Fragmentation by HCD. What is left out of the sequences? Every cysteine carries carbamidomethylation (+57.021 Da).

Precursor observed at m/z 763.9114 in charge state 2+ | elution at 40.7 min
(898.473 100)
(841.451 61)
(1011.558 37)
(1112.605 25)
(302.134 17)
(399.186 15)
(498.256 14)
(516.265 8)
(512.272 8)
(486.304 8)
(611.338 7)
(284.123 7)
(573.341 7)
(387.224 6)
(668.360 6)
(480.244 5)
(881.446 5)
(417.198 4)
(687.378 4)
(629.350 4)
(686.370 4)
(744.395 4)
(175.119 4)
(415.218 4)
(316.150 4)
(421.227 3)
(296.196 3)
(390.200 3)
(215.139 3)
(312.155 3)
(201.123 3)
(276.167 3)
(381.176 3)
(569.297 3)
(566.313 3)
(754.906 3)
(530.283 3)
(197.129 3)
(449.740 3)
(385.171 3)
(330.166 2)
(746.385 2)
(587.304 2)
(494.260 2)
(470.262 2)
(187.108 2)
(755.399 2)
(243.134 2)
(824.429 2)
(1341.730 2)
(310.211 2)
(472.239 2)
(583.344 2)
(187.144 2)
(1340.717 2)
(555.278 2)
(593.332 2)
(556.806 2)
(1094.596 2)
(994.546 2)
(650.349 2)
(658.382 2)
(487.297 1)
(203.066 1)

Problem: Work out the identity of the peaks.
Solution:
175.119: y(1) +R
276.167: y(2) +T
486.304: y(4) +PI
687.378: y(6) +NS
744.395: y(7) +G
841.451: y(8) +P
421.227: y(8)++
898.473: y(9) +G
449.740: y(9)++
1011.558: y(10) +L
1112.605: y(11) +T
556.806: y(11)++
1340.717: y(13) +DL
187.108: b(2) +VS
302.134: b(3) +D
415.218: b(4) +L
516.265: b(5) +T
629.350: b(6) +L
686.370: b(7) +G
824.429: y(8)-NH3
881.446: y(9)-NH3
1094.596: y(11)-H2O
284.123: b(3)-H2O
498.256: b(5)-H2O
611.338: b(6)-H2O
668.360: b(7)-H2O
387.224: a(4)
754.906: p-H2O++
755.399: p-NH3++
187.144: int LT-CO
197.129: int LT-H2O
203.066: int SD
215.139: int LT
312.155: int DLT-H2O
316.150: int SDL
330.166: int DLT
417.198: int SDLT
1341.730: y(13) isotope

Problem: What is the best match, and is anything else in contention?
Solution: VSDLTLGPGNSPITR (firm)